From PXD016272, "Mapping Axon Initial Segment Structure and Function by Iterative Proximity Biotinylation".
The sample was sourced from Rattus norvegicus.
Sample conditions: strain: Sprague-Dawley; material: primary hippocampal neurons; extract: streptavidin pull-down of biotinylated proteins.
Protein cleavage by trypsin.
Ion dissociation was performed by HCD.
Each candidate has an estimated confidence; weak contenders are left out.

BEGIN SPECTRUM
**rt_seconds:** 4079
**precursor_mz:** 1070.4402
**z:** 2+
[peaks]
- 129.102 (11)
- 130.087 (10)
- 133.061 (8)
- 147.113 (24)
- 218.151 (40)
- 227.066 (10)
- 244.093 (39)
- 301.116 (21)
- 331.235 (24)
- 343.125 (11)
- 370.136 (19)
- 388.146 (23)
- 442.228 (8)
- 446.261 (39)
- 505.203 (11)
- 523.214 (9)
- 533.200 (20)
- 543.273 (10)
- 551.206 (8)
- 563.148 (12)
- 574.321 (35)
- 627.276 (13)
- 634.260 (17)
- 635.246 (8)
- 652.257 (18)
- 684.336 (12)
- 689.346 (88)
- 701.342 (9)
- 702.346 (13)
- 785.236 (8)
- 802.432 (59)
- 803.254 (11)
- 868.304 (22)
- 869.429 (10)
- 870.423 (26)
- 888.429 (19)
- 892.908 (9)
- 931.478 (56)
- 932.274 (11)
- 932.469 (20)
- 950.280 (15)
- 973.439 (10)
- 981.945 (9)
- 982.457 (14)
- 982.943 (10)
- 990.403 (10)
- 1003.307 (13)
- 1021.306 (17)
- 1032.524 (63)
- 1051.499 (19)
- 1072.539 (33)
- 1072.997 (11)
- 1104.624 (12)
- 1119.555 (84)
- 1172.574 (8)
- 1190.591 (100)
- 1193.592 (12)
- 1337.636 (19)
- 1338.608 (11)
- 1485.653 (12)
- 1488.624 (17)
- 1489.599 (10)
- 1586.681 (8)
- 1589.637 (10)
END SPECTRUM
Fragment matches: y1-H2O = 129.102; y1-NH3 = 130.087; y1 = 147.113; y2 = 218.151; b2-NH3 = 227.066; b2 = 244.093; b3 = 301.116; y3 = 331.235; b4-H2O = 370.136; b4 = 388.146; y4 = 446.261; a5 = 523.214; b5-H2O = 533.200; b5 = 551.206; internal YTC(triox)M(ox) = 563.148; y5 = 574.321; b6 = 652.257; y6 = 689.346; b7-H2O = 785.236; y7 = 802.432; b7 = 803.254; y8 = 931.478; b8-H2O = 932.274; b8 = 950.280; b9-H2O = 1003.307; y9 = 1032.524; y10 = 1119.555; y11-H2O = 1172.574; y11 = 1190.591; y12 = 1337.636; y13 = 1488.624
Sequence: DQGSYTC(triox)M(ox)ASTELDQDLAK
Confidence in the match: very likely, 90%
Modified residues: trioxidation on C7 and oxidation on M8; Precursor error: +1.8 ppm; Explained intensity: 68%; Bonds covered: 17 of 18; Protein's organism: Rattus norvegicus; Neutral mass: 2138.866 Da; Order taken from the database: D1-Q2